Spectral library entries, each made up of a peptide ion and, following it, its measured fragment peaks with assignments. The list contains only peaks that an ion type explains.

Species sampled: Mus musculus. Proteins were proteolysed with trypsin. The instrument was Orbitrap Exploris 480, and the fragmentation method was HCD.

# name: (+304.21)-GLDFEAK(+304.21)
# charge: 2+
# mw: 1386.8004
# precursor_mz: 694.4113
| mz | Relative | Annotation |
| :-: | :-: | :-: |
| 120.081 | 9 | imm. F |
| 305.215 | 42 | cleaved tag |
| 334.242 | 5 | a1 |
| 362.237 | 35 | b1 |
| 447.326 | 17 | a2 |
| 451.321 | 58 | y1 |
| 475.321 | 25 | b2 |
| 522.359 | 56 | y2 |
| 590.349 | 100 | b3 |
| 633.390 | 5 | y3-H2O |
| 651.403 | 16 | y3 |
| 709.425 | 10 | a4 |
| 737.419 | 27 | b4 |
| 798.472 | 30 | y4 |
| 838.466 | 11 | a5 |
| 866.461 | 53 | b5 |
| 909.502 | 2 | a6 |
| 913.497 | 12 | y5 |
| 937.499 | 19 | b6 |
| 1026.581 | 3 | y6 |
Est. probability: 0.99

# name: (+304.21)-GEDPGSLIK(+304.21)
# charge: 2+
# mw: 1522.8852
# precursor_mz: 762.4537
| mz | Relative | Annotation |
| :-: | :-: | :-: |
| 242.114 | 4 | PGS internal |
| 305.215 | 13 | cleaved tag |
| 355.199 | 7 | PGSL internal |
| 362.237 | 5 | b1 |
| 451.321 | 51 | y1 |
| 463.285 | 4 | a2 |
| 468.283 | 4 | PGSLI internal |
| 491.280 | 11 | b2 |
| 564.406 | 17 | y2 |
| 606.308 | 100 | b3 |
| 677.491 | 7 | y3 |
| 753.448 | 3 | prec-H2O++ |
| 760.384 | 7 | b5 |
| 764.524 | 6 | y4 |
| 819.418 | 2 | a6 |
| 821.545 | 5 | y5 |
| 829.405 | 5 | b6-H2O |
| 847.416 | 13 | b6 |
| 900.590 | 4 | y6-H2O |
| 918.599 | 76 | y6 |
| 932.506 | 6 | a7 |
| 942.491 | 5 | b7-H2O |
| 960.500 | 14 | b7 |
| 1033.626 | 4 | y7 |
| 1045.589 | 3 | a8 |
| 1073.585 | 13 | b8 |
Est. probability: 0.99